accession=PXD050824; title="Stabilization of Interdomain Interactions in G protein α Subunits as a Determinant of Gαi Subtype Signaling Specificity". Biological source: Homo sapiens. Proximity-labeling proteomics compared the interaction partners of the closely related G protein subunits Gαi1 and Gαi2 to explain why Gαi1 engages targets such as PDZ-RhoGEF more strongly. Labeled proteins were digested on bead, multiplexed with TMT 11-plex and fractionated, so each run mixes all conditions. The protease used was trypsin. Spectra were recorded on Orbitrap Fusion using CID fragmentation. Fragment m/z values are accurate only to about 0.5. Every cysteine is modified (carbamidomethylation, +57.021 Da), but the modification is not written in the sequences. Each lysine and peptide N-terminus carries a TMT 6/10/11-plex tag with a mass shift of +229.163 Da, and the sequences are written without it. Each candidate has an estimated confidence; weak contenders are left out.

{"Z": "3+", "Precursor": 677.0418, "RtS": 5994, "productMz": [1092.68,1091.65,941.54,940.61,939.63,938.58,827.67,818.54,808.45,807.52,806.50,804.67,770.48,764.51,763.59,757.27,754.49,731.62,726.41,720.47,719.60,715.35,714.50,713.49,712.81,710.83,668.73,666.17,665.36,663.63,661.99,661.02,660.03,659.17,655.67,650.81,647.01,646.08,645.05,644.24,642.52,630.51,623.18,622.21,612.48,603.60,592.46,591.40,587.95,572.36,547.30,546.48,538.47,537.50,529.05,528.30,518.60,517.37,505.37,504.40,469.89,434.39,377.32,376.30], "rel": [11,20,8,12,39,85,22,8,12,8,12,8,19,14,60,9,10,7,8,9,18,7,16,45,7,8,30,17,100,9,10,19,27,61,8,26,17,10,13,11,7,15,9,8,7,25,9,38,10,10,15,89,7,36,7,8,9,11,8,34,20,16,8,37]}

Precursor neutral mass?
(m/z − 1.00728) × 3 = 2028.104 Da.

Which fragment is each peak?
ion	m/z
y1	376.30
y2	504.40
y3	591.40
y4	719.60
y5	806.50
y8	1091.65
y8 2+	546.48
y10 2+	630.51
y11 2+	659.17
y13 2+	757.27
b2	517.37
b4	713.49
b5	770.48
b7	938.58
b7 2+	469.89
b10 2+	612.48
b13 2+	763.59
b14 2+	827.67
y8-H2O 2+	537.50
b11-H2O 2+	647.01
b12-H2O 2+	710.83
b13-H2O 2+	754.49
b14-H2O 2+	818.54
y1 M+1	377.32
y2 M+1	505.37
y3 M+1	592.46
b4 M+1	714.50
y4 M+1	720.47
b7 M+1	939.63
y8 M+1	1092.68

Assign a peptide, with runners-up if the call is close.
WTPVGPAPSTSQSQK
Chance of being right: 0.99

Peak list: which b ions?
b2, b4, b5, b7, b10, b13 and b14.

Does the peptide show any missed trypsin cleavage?
None present.

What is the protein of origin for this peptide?
AF4/FMR2 family member 4 (AFF4, Q9UHB7), residues 108 to 122.